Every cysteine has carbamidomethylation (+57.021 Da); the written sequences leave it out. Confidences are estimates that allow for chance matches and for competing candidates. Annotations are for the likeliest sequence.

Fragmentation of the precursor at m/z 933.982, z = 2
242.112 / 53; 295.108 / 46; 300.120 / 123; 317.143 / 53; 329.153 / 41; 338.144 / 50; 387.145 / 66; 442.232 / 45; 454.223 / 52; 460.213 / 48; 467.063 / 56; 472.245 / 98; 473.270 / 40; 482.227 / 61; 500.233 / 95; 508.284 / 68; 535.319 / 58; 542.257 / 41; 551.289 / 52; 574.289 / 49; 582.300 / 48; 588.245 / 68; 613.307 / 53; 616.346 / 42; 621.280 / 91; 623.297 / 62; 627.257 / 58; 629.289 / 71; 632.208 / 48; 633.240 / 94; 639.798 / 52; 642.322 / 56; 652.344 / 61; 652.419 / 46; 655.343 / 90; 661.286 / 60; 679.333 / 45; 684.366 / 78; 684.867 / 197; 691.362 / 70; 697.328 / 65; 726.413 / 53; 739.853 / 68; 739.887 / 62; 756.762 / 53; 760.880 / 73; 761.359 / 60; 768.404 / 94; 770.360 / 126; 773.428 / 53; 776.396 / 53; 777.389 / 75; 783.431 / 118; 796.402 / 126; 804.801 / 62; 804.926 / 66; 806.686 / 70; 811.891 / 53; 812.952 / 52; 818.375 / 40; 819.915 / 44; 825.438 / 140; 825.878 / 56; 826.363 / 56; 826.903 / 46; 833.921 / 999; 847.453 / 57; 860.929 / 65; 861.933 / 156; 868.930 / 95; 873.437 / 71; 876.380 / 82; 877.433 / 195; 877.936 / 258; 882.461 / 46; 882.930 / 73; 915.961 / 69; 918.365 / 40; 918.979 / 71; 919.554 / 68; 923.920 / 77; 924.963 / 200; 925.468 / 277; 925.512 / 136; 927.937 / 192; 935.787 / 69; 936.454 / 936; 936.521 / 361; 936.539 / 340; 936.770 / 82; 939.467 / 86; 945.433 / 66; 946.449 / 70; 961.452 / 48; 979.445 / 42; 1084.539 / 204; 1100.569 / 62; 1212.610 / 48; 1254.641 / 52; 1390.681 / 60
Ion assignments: {"300.120": "PSD internal", "482.227": "b5-H2O", "500.233": "b5", "508.284": "y4-H2O", "613.307": "b6", "655.343": "y5", "684.366": "y11++", "739.853": "b13++", "770.360": "y6", "776.396": "y13-H2O++", "783.431": "b8", "796.402": "b14++", "833.921": "y14++", "860.929": "b15++", "868.930": "y15-NH3++", "877.433": "y15++", "877.936": "y15++ M+1", "924.963": "precursor-H2O++", "925.468": "precursor-NH3++", "1084.539": "y8", "1212.610": "b11", "1254.641": "y10"}
Leading candidate: ISPSDLGIWKDEHIEK
How sure: 0.99
Runners-up: none found
Calculated mass: 1865.9523 Da
Explained intensity: 34%
Backbone bonds with an ion: 10 of 15
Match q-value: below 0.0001
Order not shown by the fragments: P3-D5, G7-I8, W9-K10, E12-H13

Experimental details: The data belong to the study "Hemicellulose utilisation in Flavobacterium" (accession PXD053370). Sampled organism(s): Flavobacterium sp. F52. Conditions of this sample: strain: DSM2064 (UW101); material: whole cells; medium: minimal A medium with xyloglucan. Digestion: trypsin. MS instrument: Orbitrap Fusion.